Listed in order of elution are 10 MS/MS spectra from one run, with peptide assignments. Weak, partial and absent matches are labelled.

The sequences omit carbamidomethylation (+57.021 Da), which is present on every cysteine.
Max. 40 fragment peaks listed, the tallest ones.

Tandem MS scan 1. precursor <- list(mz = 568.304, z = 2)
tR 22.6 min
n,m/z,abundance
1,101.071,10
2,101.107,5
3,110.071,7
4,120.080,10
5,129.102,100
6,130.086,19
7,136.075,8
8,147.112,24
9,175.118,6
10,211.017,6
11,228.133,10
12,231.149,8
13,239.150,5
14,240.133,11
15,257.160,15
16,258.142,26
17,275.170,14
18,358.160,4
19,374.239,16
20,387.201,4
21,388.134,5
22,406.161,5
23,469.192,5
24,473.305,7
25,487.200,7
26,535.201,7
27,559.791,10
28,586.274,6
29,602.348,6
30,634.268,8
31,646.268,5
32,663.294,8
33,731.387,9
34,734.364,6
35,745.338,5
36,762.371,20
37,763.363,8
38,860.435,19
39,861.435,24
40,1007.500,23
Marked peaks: none made
Hits: no reliable match
Measured neutral mass: 1134.593 Da

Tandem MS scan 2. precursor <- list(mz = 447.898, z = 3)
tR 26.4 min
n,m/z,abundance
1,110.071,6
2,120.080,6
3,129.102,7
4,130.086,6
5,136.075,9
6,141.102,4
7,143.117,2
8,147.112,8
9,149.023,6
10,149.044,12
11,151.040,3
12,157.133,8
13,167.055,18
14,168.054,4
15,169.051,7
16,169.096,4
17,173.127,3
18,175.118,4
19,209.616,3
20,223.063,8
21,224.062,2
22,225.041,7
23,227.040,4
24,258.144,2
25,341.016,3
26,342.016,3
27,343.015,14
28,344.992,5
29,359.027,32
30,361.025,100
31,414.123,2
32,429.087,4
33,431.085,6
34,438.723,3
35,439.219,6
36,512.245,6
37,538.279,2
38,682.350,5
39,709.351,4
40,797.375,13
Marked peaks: y1 +K = 147.112, b2 +PA = 169.096, y1-H2O = 129.102, y1-NH3 = 130.086, a2 = 141.102, H immonium = 110.071, Y immonium = 136.075
Hits:
- PAVLGHDEAAYAK, probability 0.30
- anything else, probability 0.70
Measured neutral mass: 1340.672 Da

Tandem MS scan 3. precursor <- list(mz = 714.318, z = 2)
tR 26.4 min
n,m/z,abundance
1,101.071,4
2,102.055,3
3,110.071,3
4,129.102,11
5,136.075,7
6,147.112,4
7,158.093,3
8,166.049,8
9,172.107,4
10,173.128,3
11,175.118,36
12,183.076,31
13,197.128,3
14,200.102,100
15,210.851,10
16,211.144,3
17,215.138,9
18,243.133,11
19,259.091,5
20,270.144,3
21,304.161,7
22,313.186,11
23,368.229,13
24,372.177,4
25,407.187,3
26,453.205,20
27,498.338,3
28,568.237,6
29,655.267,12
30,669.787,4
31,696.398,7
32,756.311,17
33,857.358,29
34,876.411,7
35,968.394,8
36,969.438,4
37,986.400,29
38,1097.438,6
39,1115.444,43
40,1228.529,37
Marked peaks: none made
Hits: none found
Measured neutral mass: 1426.621 Da

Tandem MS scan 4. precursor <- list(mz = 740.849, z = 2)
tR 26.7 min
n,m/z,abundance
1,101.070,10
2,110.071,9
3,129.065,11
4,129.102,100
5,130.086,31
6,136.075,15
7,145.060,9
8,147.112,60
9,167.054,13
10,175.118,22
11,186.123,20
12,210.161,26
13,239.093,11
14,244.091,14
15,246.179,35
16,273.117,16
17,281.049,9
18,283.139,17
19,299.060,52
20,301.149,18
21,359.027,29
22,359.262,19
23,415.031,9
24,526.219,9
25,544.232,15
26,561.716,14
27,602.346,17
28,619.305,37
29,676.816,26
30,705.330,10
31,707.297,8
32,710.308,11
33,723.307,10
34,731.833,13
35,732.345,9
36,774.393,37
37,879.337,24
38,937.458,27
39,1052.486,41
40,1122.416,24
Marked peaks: y1 +K = 147.112, y2 +V = 246.179, y3 +L = 359.262, y5 +QD = 602.346, y7 +GD = 774.393, y8 +Y = 937.458, y9 +D = 1052.486, y11^2 +GK = 619.305, y12^2 +N[Deamidated] = 676.816, y13^2 +G = 705.330, b2 +AG = 129.065, b3 +N[Deamidated] = 244.091, b6 +GKD = 544.232, b7 +Y = 707.297, b9 +GD = 879.337, b11 +QD = 1122.416, b11^2 = 561.716, y1-H2O = 129.102, y1-NH3 = 130.086, b6-H2O = 526.219, a2 = 101.070, precursor-H2O^2 = 731.833, int. GK = 186.123, int. N[Deamidated]GK = 301.149, Y immonium = 136.075
Hits:
- AGN[Deamidated]GKDYGDQDLVK, probability 0.99
Measured neutral mass: 1479.683 Da

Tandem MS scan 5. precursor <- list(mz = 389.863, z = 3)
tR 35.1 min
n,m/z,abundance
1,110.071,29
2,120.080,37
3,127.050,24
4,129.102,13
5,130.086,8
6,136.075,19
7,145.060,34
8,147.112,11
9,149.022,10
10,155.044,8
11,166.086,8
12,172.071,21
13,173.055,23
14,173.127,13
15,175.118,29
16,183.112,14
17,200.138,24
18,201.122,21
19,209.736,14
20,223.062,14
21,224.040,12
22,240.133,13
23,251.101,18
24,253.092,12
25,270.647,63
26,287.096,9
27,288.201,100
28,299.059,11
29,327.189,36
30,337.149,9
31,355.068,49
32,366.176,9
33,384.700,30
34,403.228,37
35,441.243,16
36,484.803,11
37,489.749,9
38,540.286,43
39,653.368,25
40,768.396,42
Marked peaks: y1 +R = 175.118, y2 +L = 288.201, y3 +D = 403.228, y4 +H = 540.286, y4^2 = 270.647, y5 +L = 653.368, y5^2 = 327.189, y6 +D = 768.396, y6^2 = 384.700, y7^2 +I = 441.243, b2 +N[Deamidated]G = 173.055, b3 +N = 287.096, y8-NH3^2 = 489.749, b2-H2O = 155.044, a2 = 145.060, int. GN = 172.071, int. HD = 253.092, int. DLH = 366.176, H immonium = 110.071
Hits:
- N[Deamidated]GNIDLHDLR, probability 0.75
- NGN[Deamidated]IDLHDLR, probability 0.25
Same sequence; the site is what is uncertain.
Measured neutral mass: 1166.567 Da

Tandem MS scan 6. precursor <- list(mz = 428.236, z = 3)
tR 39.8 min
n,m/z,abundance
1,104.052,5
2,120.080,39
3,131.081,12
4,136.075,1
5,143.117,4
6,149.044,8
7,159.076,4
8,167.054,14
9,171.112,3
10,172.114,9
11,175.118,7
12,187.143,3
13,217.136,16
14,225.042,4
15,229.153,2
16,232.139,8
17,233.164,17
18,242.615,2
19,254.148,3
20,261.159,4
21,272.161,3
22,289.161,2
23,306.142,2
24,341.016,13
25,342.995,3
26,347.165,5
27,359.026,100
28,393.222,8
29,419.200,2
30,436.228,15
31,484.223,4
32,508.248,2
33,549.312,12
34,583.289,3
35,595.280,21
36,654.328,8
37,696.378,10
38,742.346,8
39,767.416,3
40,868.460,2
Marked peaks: y1 +R = 175.118, y2 +G = 232.139, y3 +N[Deamidated] = 347.165, y4 +H = 484.223, y4^2 = 242.615, y5 +V = 583.289, y6 +A = 654.328, y7 +I = 767.416, y8 +T = 868.460, a2 = 217.136, M immonium = 104.052
Hits:
- MIGLTIAVHN[Deamidated]GR, probability 0.98
Measured neutral mass: 1281.686 Da

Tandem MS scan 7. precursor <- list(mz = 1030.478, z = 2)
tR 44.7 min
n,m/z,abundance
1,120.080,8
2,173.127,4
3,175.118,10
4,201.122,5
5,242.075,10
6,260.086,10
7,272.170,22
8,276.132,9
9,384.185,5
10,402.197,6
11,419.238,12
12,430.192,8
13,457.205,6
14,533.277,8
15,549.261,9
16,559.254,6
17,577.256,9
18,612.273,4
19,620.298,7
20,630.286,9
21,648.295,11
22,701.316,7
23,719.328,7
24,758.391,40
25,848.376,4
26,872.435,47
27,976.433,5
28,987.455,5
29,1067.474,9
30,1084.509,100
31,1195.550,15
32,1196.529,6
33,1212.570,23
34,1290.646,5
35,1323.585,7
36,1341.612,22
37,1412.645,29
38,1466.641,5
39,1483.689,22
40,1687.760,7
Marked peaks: y1 +R = 175.118, y2 +P = 272.170, y3 +F = 419.238, y4 +N = 533.277, y6 +PQ = 758.391, y7 +N = 872.435, y8 +D = 987.455, y9 +P = 1084.509, y10 +Q = 1212.570, y11 +E = 1341.612, y12 +A = 1412.645, y13 +A = 1483.689, y15 +GF = 1687.760, b3 +N[Deamidated]GS = 260.086, b5 +LG = 430.192, b6 +F = 577.256, b7 +A = 648.295, b8 +A = 719.328, b9 +E = 848.376, b10 +Q = 976.433, y9-NH3 = 1067.474, y10-NH3 = 1195.550, b3-H2O = 242.075, b6-H2O = 559.254, b7-H2O = 630.286, b8-H2O = 701.316, a5 = 402.197, a6 = 549.261, a7 = 620.298, int. SL-CO = 173.127, int. SL = 201.122, int. GFA = 276.132, F immonium = 120.080
Hits:
- N[Deamidated]GSLGFAAEQPDNPQNFPR, probability 0.98
Measured neutral mass: 2058.941 Da

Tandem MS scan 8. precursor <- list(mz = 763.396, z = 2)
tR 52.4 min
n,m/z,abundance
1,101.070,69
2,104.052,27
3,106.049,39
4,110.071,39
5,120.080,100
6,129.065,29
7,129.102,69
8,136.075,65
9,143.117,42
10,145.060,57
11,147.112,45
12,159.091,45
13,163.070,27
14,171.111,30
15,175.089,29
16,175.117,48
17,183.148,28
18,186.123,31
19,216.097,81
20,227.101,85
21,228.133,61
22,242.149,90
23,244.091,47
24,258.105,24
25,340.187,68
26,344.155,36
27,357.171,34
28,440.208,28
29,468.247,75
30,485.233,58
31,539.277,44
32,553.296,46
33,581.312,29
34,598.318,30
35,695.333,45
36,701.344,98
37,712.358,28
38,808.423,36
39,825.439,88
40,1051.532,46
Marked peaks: y1 +S = 106.049, y2 +G = 163.070, y7 = 701.344, b2 +AG = 129.065, b3 +L = 242.149, b5 +NE = 485.233, b6 +I = 598.318, b7 +N = 712.358, b8 +L = 825.439, b10 +PE = 1051.532, y2-H2O = 145.060, y3-H2O = 216.097, y4-H2O = 344.155, b7-NH3 = 695.333, b8-NH3 = 808.423, a2 = 101.070, int. GL-CO = 143.117, int. GL = 171.111, int. PE = 227.101, int. LN = 228.133, int. NE = 244.091, int. LPE = 340.187, int. PELQA = 539.277
Hits:
- AGLNEINLPELQAGS, probability 0.99
Measured neutral mass: 1524.777 Da

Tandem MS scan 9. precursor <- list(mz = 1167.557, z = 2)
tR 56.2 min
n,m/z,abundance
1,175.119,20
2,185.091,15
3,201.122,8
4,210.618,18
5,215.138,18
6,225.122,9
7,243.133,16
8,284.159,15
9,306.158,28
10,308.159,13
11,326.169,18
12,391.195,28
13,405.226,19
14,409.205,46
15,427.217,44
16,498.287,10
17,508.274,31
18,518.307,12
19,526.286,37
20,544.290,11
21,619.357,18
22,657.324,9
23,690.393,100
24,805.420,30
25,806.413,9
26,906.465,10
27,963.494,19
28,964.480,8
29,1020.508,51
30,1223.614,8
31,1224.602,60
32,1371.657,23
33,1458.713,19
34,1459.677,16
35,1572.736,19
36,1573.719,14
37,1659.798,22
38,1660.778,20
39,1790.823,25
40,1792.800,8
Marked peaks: y1 +R = 175.119, y2 +M = 306.158, y3 +V = 405.226, y4 +L = 518.307, y5 +T = 619.357, y6 +A = 690.393, y7 +N[Deamidated] = 805.420, y8 +T = 906.465, y9 +G = 963.494, y10 +G = 1020.508, y12 +GF = 1224.602, y13 +F = 1371.657, y14 +S = 1458.713, y15 +N = 1572.736, y16 +S = 1659.798, y17 +M = 1790.823, b2 +EL = 243.133, b5 +TTV = 544.290, b2-H2O = 225.122, b3-H2O = 326.169, b4-H2O = 427.217, b5-H2O = 526.286, b6-H2O = 657.324, a2 = 215.138, int. TV = 201.122
Hits:
- ELTTVMSNSFGFGGTN[Deamidated]ATLVMR, probability 0.99
Measured neutral mass: 2333.099 Da

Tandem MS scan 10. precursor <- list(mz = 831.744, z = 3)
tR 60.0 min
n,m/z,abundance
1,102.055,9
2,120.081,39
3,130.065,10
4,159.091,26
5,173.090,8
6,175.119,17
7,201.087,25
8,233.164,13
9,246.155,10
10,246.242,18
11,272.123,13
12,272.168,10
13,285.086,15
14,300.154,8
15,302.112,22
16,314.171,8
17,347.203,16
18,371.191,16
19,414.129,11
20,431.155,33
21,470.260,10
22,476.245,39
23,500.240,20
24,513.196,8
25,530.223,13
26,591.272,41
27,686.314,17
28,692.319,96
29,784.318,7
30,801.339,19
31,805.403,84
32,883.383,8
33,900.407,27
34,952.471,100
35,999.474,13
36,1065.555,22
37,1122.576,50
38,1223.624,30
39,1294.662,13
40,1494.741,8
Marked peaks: y1 +R = 175.119, y2 +A = 246.155, y3 +T = 347.203, y4 +E = 476.245, y5 +D = 591.272, y6 +T = 692.319, y7 +L = 805.403, y8 +F = 952.471, y9 +I = 1065.555, y10 +G = 1122.576, y11 +T = 1223.624, y12 +A = 1294.662, y14 +AE = 1494.741, b2 +WN[Deamidated] = 302.112, b3 +E = 431.155, b4 +V = 530.223, b6 +GV = 686.314, b7 +D = 801.339, b8 +V = 900.407, b9 +V = 999.474, b2-NH3 = 285.086, b3-NH3 = 414.129, b4-NH3 = 513.196, b7-NH3 = 784.318, b8-NH3 = 883.383, int. AT = 173.090, int. AE = 201.087, int. GVD = 272.123, int. VAE = 300.154, int. VDV = 314.171, int. VGVD = 371.191, E immonium = 102.055, F immonium = 120.081, W immonium = 159.091
Hits:
- WN[Deamidated]EVGVDVVAEATGIFLTDETAR, probability 0.90
Measured neutral mass: 2492.210 Da

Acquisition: The peptides result from digestion with trypsin. Tandem mass spectra were obtained on Q Exactive HF-X.